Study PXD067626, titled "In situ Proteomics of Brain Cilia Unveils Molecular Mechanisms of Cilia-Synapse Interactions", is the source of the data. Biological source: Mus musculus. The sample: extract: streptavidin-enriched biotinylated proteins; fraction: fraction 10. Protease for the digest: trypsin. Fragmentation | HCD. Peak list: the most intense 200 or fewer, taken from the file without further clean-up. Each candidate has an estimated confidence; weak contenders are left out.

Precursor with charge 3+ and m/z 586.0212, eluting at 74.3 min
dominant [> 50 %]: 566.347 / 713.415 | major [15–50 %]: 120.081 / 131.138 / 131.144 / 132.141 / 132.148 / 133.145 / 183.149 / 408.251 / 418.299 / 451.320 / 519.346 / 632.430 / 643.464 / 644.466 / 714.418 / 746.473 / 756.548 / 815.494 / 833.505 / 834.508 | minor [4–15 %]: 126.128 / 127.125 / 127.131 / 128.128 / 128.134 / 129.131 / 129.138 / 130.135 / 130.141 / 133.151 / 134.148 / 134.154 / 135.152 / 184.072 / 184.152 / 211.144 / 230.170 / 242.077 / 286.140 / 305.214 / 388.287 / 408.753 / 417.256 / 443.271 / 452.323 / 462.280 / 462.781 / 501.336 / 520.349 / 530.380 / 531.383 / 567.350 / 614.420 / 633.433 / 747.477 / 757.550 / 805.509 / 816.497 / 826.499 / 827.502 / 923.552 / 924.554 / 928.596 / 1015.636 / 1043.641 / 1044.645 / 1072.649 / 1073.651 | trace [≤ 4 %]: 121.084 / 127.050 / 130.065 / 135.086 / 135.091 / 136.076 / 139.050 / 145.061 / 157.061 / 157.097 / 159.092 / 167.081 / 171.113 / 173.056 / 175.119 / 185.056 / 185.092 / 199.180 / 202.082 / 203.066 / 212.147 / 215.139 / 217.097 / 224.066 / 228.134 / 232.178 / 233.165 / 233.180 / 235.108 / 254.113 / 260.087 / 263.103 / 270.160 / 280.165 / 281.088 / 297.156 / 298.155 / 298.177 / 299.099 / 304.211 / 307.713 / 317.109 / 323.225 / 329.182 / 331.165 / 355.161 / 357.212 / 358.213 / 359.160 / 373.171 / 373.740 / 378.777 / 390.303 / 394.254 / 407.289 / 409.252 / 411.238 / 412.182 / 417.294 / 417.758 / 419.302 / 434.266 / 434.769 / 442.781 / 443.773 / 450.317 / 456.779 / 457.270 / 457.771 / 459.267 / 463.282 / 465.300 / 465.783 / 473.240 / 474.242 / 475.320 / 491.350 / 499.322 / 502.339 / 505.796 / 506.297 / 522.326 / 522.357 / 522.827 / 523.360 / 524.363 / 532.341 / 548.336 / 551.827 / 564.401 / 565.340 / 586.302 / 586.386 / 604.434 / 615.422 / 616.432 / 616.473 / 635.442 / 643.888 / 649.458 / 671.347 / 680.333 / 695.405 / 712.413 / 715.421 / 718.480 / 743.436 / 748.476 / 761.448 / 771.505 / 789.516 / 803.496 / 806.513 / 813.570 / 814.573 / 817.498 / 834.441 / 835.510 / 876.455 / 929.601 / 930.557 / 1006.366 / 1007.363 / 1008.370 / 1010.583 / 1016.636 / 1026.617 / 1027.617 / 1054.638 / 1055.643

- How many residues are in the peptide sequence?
  Peptide length = 10 residues.

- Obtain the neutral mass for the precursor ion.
  1755.042 Da, where the mass equals 3 times (m/z − 1.00728).

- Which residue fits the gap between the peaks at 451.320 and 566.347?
  Between the peaks lies a gap of 115.027, matching aspartate (D), for which the residue mass is 115.027.

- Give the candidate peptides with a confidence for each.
  1) [+304.2071]-LTLNSPIFDK[+304.2071]: confident, 99%

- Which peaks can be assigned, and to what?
  451.320 (y1+), 566.347 (y2+), 713.415 (y3+), 357.212 (y3++), 826.499 (y4+), 923.552 (y5+), 462.280 (y5++), 1010.583 (y6+), 505.796 (y6++), 418.299 (b1+), 519.346 (b2+), 632.430 (b3+), 746.473 (b4+), 833.505 (b5+), 930.557 (b6+), 1043.641 (b7+), 548.336 (y2-H2O+), 695.405 (y3-H2O+), 501.336 (b2-H2O+), 614.420 (b3-H2O+), 815.494 (b5-H2O+), 1026.617 (b7-NH3+), 390.303 (a1+), 491.350 (a2+), 604.434 (a3+), 718.480 (a4+), 805.509 (a5+), 157.097 (int(SP-CO)), 167.081 (int(SP-H2O)), 183.149 (int(PI-CO)), 184.072 (int(NS-H2O)), 185.092 (int(SP)), 202.082 (int(NS)), 211.144 (int(PI)), 215.139 (int(TL)), 228.134 (int(LN)), 235.108 (int(FD-CO)), 263.103 (int(FD)), 280.165 (int(SPI-H2O)), 298.177 (int(SPI)), 329.182 (int(TLN)), 358.213 (int(PIF)), 473.240 (int(PIFD)), 120.081 (Imm-F), 305.214 (tag ion), 126.128 (reporter), 127.125 (reporter), 127.131 (reporter), 128.128 (reporter), 128.134 (reporter), 129.131 (reporter), 129.138 (reporter), 130.135 (reporter), 130.141 (reporter), 131.138 (reporter), 131.144 (reporter), 132.141 (reporter), 132.148 (reporter), 133.145 (reporter), 133.151 (reporter), 134.148 (reporter), 134.154 (reporter), 135.152 (reporter), 121.084 (Imm-F isotope), 184.152 (int(PI-CO) isotope), 212.147 (int(PI) isotope), 419.302 (b1+ isotope), 452.323 (y1+ isotope), 462.781 (y5++ isotope), 463.282 (y5++ 2nd isotope), 474.242 (int(PIFD) isotope), 502.339 (b2-H2O+ isotope), 506.297 (y6++ isotope), 520.349 (b2+ isotope), 567.350 (y2+ isotope), 615.422 (b3-H2O+ isotope), 616.432 (b3-H2O+ 2nd isotope), 633.433 (b3+ isotope), 714.418 (y3+ isotope), 715.421 (y3+ 2nd isotope), 747.477 (b4+ isotope), 748.476 (b4+ 2nd isotope), 806.513 (a5+ isotope), 816.497 (b5-H2O+ isotope), 817.498 (b5-H2O+ 2nd isotope), 827.502 (y4+ isotope), 834.508 (b5+ isotope), 835.510 (b5+ 2nd isotope), 924.554 (y5+ isotope), 1027.617 (b7-NH3+ isotope), 1044.645 (b7+ isotope)

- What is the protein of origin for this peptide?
  Cyclin-dependent kinase 16 (Cdk16, Q04735), residues 134 to 143.

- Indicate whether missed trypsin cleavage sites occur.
  No.